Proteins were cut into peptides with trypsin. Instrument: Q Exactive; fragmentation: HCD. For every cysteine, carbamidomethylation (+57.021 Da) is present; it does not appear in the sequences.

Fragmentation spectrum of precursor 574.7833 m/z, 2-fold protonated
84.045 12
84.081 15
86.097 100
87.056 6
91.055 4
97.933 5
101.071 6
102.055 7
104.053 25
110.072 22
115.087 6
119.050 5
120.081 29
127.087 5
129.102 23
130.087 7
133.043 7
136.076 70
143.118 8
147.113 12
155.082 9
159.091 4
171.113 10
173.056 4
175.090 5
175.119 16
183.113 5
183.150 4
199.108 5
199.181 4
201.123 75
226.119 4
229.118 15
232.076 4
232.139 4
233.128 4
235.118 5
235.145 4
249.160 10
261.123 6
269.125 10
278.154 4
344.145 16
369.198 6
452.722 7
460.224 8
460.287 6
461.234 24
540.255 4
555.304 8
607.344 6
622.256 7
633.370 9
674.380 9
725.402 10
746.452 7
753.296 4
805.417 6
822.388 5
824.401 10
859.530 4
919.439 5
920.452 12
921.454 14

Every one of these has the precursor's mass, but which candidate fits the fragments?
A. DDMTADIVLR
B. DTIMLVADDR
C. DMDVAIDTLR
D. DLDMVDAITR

DLDMVDAITR (D). Matched b and y fragment ions: 1 for A, 1 for B, 1 for C and 7 for D.

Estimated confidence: 0.98
Labelled peaks: 175.12 y1 | 460.29 y4 | 674.38 y6 | 805.42 y7 | 920.45 y8 | 229.12 b2 | 344.15 b3 | 201.12 a2 | 86.10 imm. L/I | 104.05 imm. M | 921.45 y8+i